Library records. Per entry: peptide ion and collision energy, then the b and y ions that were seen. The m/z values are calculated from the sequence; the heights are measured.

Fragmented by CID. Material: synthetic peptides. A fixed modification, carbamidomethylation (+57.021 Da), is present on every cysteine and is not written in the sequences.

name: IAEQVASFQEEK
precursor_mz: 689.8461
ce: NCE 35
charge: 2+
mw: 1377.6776
mz_values: [276.1554,314.1711,384.1821,405.1980,442.2296,469.2349,533.2566,541.2980,597.7855,612.3351,633.3041,680.3250,767.3570,838.3941,846.4356,937.4625,974.4942,1065.5211,1103.5367,1194.5637,1232.5793,1265.6008]
intensity_values: [3.0,5.0,1.0,7.0,9.0,1.0,14.0,31.0,17.0,25.0,7.0,46.0,62.0,100.0,6.0,32.0,8.0,14.0,5.0,7.0,5.0,2.0]
ann: ["y2","b3","y6++","y3","b4","y8++","y4","b5","y10++","b6","y11++","y5","y6","y7","b8","y8","b9","y9","b10","y10","b11","y11"]

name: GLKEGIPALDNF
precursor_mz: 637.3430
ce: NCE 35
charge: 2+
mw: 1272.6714
mz_values: [280.1292,299.2078,299.6816,395.1561,428.2504,485.2718,508.2402,552.2902,554.8035,579.2773,598.3559,608.8323,676.3301,695.4086,766.4457,789.4141,846.4356,879.5298,975.4782,994.5568,1103.5731,1108.5997]
intensity_values: [2.0,1.0,6.0,5.0,19.0,3.0,3.0,4.0,6.0,2.0,86.0,3.0,100.0,2.0,6.0,3.0,2.0,13.0,7.0,5.0,3.0,1.0]
ann: ["y2","b3","b6++","y3","b4","b5","y4","y10++","b11++","y5","b6","y11++","y6","b7","b8","y7","y8","b9","y9","b10","y10","b11"]

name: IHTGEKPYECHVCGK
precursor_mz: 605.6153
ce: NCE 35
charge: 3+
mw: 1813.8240
mz_values: [204.1343,251.1503,352.1979,364.1649,380.6651,463.2333,526.7180,528.2615,538.2620,575.2444,600.2922,639.2919,666.3569,676.8062,703.8132,726.3405,732.3239,760.3229,782.8478,806.3558,834.8665,851.3773,889.3655,1149.4816]
intensity_values: [2.0,31.0,4.0,6.0,3.0,3.0,2.0,1.0,4.0,12.0,89.0,4.0,1.0,2.0,3.0,3.0,30.0,5.0,100.0,3.0,4.0,4.0,2.0,4.0]
ann: ["y2","b2","b3","y3","y6++","y4","y8++","b9++","b5","y9++","y5","y10++","b6","b11++","y11++","b12++","y12++","y6","y13++","b13++","b14++","y14++","y7","y9"]

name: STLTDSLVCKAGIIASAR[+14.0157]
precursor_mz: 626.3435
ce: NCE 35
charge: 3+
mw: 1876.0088
mz_values: [189.0870,260.1717,266.1661,302.1711,322.7081,347.2037,351.2189,386.7374,403.2187,418.2408,450.7849,518.2457,531.3250,553.2816,580.3344,588.8001,605.2777,617.3108,636.8765,644.4090,673.8528,680.3925,701.4304,718.3618,730.3949,737.9059,765.9135,772.4676,788.4298,809.4294,817.4302,844.9480,895.4957,900.5625,977.4608,1105.5558,1176.5929,1233.6144,1346.6985]
intensity_values: [3.0,7.0,5.0,3.0,6.0,35.0,1.0,1.0,3.0,78.0,5.0,11.0,100.0,7.0,23.0,19.0,11.0,49.0,6.0,9.0,63.0,6.0,23.0,12.0,86.0,14.0,31.0,5.0,31.0,25.0,12.0,30.0,1.0,2.0,2.0,3.0,2.0,7.0,5.0]
ann: ["b2","y2","y5++","b3","y6++","y3","y7++","y8++","b4","y4","y9++","b5","y5","b10++","y11++","b11++","b6","b12++","y12++","y6","b13++","y13++","y7","b7","b14++","y14++","b15++","y8","y15++","b16++","b8","b17++","y17++","y9","b9","b10","b11","b12","b13"]

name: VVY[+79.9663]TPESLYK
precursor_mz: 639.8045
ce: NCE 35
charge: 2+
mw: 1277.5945
mz_values: [199.1441,310.1761,423.2602,442.1738,510.2922,543.2214,590.2703,736.3876,769.3168,837.4352,969.4329,1080.4650,1132.4962,1179.5333]
intensity_values: [7.0,3.0,1.0,15.0,5.0,11.0,25.0,24.0,3.0,21.0,2.0,100.0,2.0,2.0]
ann: ["b2","y2","y3","b3","y4","b4","y9++","y6","b6","y7","b8","y8","b9","y9"]

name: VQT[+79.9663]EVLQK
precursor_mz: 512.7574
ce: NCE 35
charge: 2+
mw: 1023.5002
mz_values: [147.1128,228.1343,275.1714,388.2554,399.1939,409.1483,463.2231,487.3239,538.1909,616.3665,637.2593,750.3433,797.3804,878.4019,925.4390]
intensity_values: [4.0,32.0,12.0,44.0,2.0,13.0,100.0,30.0,9.0,35.0,16.0,7.0,81.0,11.0,3.0]
ann: ["y1","b2","y2","y3","y6++","b3","y7++","y4","b4","y5","b5","b6","y6","b7","y7"]